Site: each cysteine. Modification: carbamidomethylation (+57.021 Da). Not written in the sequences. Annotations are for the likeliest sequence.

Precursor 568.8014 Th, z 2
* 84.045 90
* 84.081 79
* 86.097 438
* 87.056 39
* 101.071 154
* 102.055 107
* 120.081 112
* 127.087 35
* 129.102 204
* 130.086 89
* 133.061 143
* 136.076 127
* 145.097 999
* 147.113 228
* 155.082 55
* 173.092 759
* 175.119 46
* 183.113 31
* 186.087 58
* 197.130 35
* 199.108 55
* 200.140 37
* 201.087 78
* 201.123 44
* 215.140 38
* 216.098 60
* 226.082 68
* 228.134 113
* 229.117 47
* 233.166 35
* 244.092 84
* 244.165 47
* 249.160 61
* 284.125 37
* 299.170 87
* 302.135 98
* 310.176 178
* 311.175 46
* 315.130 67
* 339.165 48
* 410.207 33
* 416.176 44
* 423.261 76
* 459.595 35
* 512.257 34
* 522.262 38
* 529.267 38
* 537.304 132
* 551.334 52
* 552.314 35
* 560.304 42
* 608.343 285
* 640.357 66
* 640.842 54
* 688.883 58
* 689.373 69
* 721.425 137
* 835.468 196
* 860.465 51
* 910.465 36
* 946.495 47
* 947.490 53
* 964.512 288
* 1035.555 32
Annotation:
m/z 147.113: y1 +K
m/z 310.176: y2 +Y
m/z 423.261: y3 +L
m/z 537.304: y4 +N
m/z 608.343: y5 +A
m/z 721.425: y6 +L
m/z 835.468: y7 +N
m/z 964.512: y8 +E
m/z 1035.555: y9 +A
m/z 173.092: b2 +TA
m/z 302.135: b3 +E
m/z 416.176: b4 +N
m/z 529.267: b5 +L
m/z 129.102: y1-H2O
m/z 130.086: y1-NH3
m/z 946.495: y8-H2O
m/z 947.490: y8-NH3
m/z 155.082: b2-H2O
m/z 284.125: b3-H2O
m/z 145.097: a2
m/z 186.087: internal AN
m/z 200.140: internal NL-CO
m/z 201.087: internal AE
m/z 216.098: internal EN-CO
m/z 226.082: internal EN-H2O
m/z 228.134: internal NL
m/z 244.092: internal EN
m/z 299.170: internal NLA
m/z 315.130: internal AEN
m/z 84.045: E-H2O immonium
m/z 84.081: K-NH3 immonium
m/z 86.097: L/I immonium
m/z 87.056: N immonium
m/z 102.055: E immonium
m/z 136.076: Y immonium
Proposed peptide: TAENLANLYK
Chance of being right: 0.99
Runners-up: none found
Monoisotopic mass: 1135.5873 Da
Intensity explained: 78%
From protein: Acetyl-CoA acetyltransferase (PSYICH_LOCUS11984, A0A9P0D4J6)
Location: 159-168
Taxon: Psylliodes chrysocephalus
Precursor neutral mass: 1135.588 Da
Order taken from the database: none

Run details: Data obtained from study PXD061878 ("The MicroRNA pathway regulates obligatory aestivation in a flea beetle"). organism=Psylliodes chrysocephalus. Enzymatic digestion was performed using trypsin. Instrument: Q Exactive, HCD.